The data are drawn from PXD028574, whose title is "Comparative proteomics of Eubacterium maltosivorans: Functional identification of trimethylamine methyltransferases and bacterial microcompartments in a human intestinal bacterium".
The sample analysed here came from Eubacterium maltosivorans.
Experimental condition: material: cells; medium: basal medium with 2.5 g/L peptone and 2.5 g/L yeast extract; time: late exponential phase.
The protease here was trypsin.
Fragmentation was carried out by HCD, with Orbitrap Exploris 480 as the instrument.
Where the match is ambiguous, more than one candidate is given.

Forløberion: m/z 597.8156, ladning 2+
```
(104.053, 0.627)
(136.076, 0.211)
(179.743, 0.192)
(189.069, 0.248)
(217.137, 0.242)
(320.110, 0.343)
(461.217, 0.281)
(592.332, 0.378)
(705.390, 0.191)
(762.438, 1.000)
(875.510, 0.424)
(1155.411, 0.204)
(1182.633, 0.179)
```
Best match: GMMIGITAATTK (0.90)
Chemical formula: C50H91N13O16S2
Bonds covered: 4 of 11
Protein: Glycerol kinase (glpK, A0A4P9CCW8)
Location: 359-370
Species: Eubacterium maltosivorans
Precursor neutral mass: 1193.617 Da
Order taken from the database: G1-M2, G5-I6, T7-K12
Annotation:
104.053 M immonium
189.069 b2
320.110 b3
592.332 y6
762.438 y8
875.510 y9